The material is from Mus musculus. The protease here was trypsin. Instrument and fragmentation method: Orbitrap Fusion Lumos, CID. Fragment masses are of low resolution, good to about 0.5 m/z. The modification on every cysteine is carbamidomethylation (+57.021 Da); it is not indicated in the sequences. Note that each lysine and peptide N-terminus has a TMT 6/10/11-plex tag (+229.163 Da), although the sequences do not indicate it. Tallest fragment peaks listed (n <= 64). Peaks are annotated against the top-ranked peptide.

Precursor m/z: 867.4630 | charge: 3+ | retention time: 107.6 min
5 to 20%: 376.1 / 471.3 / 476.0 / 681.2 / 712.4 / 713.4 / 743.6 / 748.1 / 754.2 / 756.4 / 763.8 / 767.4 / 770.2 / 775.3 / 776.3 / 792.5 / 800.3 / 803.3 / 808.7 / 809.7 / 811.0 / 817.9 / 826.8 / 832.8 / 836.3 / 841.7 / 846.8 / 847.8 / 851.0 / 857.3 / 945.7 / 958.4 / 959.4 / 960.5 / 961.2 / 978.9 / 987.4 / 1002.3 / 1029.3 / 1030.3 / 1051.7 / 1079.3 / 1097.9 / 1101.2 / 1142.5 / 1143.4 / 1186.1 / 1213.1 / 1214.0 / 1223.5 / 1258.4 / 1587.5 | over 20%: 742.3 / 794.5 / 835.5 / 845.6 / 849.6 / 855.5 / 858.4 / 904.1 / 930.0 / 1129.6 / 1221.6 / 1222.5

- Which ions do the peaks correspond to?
  904.1 [b13^2] | 794.5 [y8] | 930.0 [y16^2] | 742.3 [b5] | 855.5 [b6] | 1129.6 [y20^2] | 776.3 [y8-H2O] | 811.0 [b11^2] | 1051.7 [y18^2] | 800.3 [y14^2] | 756.4 [y13^2] | 987.4 [y17^2] | 681.2 [y7] | 1097.9 [b17^2] | 1101.2 [y19^2] | 471.3 [a3]

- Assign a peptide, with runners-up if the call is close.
  LGVQDLFSSSKADLSGMSGSR
Chance of being right: 0.99

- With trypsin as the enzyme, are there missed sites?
  1, C-terminal to K11.

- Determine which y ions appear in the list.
  y7, y8, y13, y14, y16, y17, y18, y19 and y20.

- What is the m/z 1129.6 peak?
  m/z 1129.6 represents y20^2, namely the last 20 residues (GVQDLFSSSKADLSGMSGSR), charge 2+.